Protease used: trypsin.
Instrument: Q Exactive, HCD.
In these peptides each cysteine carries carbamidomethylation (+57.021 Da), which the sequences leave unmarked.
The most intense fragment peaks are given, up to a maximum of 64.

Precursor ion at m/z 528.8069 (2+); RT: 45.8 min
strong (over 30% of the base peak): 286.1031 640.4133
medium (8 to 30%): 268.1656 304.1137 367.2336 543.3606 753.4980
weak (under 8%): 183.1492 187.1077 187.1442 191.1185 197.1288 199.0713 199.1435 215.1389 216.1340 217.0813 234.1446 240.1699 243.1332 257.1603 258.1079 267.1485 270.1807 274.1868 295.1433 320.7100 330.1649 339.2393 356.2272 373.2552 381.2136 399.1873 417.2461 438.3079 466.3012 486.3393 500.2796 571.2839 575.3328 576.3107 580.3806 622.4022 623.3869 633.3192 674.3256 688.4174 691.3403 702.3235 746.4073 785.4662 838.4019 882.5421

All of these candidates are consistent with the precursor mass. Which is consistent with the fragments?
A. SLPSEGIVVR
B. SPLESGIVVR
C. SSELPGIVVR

C
Match counts for b and y ions: 4 for A, 4 for B and 9 for C.

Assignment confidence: confident, 99%
Matched peaks: 199.0713: internal SE-H2O, 199.1435: internal VV, 215.1389: internal EL-CO, 217.0813: internal SE, 243.1332: internal EL, 257.1603: y2-NH3, 268.1656: internal LPG, 270.1807: internal GIV, 274.1868: y2, 286.1031: b3-H2O, 304.1137: b3, 320.7100: y6²⁺, 330.1649: internal SEL, 356.2272: y3-NH3, 367.2336: internal PGIV, 373.2552: y3, 399.1873: b4-H2O, 466.3012: internal PGIVV, 486.3393: y4, 543.3606: y5, 623.3869: y6-NH3, 640.4133: y6, 753.4980: y7, 882.5421: y8